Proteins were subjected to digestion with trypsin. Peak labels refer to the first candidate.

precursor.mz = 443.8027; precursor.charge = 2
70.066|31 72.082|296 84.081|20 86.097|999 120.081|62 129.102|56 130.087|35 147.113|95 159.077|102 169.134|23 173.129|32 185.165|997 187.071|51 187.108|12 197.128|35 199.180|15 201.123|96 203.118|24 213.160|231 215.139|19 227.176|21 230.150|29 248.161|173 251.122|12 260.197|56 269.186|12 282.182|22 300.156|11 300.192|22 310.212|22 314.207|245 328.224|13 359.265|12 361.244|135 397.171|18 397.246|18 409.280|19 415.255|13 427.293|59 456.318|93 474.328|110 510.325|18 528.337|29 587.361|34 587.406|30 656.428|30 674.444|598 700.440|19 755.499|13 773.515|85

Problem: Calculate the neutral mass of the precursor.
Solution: Result 885.591 Da; calc: (m/z − 1.00728) × 2.

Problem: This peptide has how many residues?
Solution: It has 8 residues.

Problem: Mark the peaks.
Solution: 86.097: immonium L/I; 185.165: a2; 674.444: y6; 72.082: immonium V; 314.207: SLL internal; 213.160: b2; 248.161: y2; 361.244: y3; 474.328: y4; 201.123: SL internal; 147.113: y1; 456.318: y4-18; 773.515: y7; 427.293: SLLL internal; 129.102: y1-18; 197.128: LT-18 internal; 130.087: y1-17; 173.129: SL-28 internal; 587.406: y5; 656.428: y6-18; 230.150: y2-18; 300.192: b3; 282.182: b3-18; 310.212: LLT-18 internal; 227.176: LL internal; 84.081: immonium K-17; 215.139: LT internal; 199.180: LL-28 internal; 328.224: LLT internal; 755.499: y7-18; 187.108: VS internal

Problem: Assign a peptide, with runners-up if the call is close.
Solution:
1. LVSLLLTK - 99%

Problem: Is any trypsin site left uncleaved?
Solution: No site was missed.

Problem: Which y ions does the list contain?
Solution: y1, y2, y3, y4, y5, y6 and y7.

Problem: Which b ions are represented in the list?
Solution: b2 and b3.

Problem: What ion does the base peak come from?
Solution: The ion immonium L/I accounts for m/z 86.097: the immonium ion of leucine or isoleucine.